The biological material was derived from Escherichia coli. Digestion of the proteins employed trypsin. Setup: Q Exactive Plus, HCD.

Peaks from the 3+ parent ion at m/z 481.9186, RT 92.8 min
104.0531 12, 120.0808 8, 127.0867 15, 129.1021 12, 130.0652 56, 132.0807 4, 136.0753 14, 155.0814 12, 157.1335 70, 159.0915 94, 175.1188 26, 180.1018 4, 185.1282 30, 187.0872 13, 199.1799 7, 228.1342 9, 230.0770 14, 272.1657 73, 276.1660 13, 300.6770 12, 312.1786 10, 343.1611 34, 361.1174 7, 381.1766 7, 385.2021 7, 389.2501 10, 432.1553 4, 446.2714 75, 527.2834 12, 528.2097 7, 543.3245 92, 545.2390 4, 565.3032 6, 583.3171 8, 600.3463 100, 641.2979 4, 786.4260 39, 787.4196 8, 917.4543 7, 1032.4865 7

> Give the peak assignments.
175.1188 y1
276.1660 y2
389.2501 y3
446.2714 y4
543.3245 y5
272.1657 y5++
600.3463 y6
300.6770 y6++
786.4260 y7
1032.4865 y9
185.1282 b2
527.2834 b5
583.3171 y6-NH3
385.2021 y7-NH3++
641.2979 b6-NH3
157.1335 a2
127.0867 internal-GP-CO
155.0814 internal-GP
228.1342 internal-LN
230.0770 internal-ND
343.1611 internal-LND
361.1174 internal-NDM
104.0531 Imm-M
159.0915 Imm-W

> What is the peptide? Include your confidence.
ALLNDMWGPGLTR
Reliability: 0.99
Other possibilities: none close

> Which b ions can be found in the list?
b2 and b5.

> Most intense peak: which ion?
The peak at m/z 600.3463 is assigned to y6, which represents the last 6 residues (GPGLTR), charge 1+.

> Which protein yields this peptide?
Enterobactin synthase component B (entB, P0ADI5), residues 89 to 101.

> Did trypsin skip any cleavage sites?
Missed cleavages: none.